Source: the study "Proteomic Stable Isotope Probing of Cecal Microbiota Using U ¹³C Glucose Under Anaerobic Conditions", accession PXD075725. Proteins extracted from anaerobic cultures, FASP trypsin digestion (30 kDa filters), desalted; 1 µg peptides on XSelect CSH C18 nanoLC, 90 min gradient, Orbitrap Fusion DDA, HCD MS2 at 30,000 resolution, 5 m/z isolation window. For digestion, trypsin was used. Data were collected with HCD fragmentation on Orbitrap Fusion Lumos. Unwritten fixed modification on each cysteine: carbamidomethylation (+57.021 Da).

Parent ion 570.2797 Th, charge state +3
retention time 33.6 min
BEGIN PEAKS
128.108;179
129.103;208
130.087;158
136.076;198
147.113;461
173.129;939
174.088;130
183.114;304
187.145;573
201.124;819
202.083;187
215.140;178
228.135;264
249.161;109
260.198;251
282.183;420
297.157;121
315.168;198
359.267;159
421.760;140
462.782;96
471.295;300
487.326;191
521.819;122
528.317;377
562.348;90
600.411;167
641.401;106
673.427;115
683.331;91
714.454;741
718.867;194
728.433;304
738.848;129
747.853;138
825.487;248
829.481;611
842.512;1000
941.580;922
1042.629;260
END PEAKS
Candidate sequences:
#1 TLECCSGDLADLKVK, probability 90%
Modified residues: only the fixed ones
Calculated monoisotopic mass: 1707.8172 Da
Explained intensity: 17%
Bonds covered: 4 of 14
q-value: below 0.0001
Observed mass: 1707.817 Da
Ions assigned:
m/z 129.103: y1-H2O
m/z 130.087: y1-NH3
m/z 147.113: y1
m/z 187.145: a2
m/z 215.140: b2
m/z 673.427: y6
m/z 683.331: y12^2
m/z 738.848: y13-H2O^2
m/z 747.853: y13^2